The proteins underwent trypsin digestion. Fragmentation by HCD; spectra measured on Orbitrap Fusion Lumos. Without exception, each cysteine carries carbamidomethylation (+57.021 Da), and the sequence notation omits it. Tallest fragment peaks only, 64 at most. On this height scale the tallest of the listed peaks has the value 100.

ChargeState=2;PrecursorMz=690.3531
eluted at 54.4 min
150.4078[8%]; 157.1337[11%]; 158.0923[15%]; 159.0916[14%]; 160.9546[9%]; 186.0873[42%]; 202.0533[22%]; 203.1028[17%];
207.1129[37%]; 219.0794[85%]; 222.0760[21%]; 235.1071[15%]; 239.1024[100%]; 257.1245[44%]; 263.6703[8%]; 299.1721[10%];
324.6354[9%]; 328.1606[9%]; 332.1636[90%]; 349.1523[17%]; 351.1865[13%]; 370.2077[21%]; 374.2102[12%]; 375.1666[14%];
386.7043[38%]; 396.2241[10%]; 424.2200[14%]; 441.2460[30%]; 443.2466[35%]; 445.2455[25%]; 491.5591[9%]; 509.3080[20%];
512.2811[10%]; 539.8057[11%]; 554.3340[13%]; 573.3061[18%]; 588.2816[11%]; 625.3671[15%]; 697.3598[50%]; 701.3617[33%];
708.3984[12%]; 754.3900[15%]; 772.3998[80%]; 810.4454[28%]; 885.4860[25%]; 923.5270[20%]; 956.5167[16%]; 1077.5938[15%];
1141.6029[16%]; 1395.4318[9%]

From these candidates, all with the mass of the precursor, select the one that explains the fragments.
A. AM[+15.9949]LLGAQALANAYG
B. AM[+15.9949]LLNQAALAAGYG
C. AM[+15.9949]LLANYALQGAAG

Result: A, AM[+15.9949]LLGAQALANAYG.

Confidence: firm
Peak annotations:
mz,ion
239.1024,y2
219.0794,b2
332.1636,b3
445.2455,b4
573.3061,b6
701.3617,b7
772.3998,b8
885.4860,b9
956.5167,b10
1141.6029,b12
509.3080,b6-CH4SO
708.3984,b8-CH4SO
754.3900,b8-H2O
158.0923,AN-CO internal
186.0873,AN internal
207.1129,AY-CO internal
235.1071,AY internal
257.1245,GAQ internal
299.1721,LAN internal
328.1606,GAQA internal
349.1523,NAY internal
370.2077,LGAQ internal
374.2102,M[+15.9949]LL internal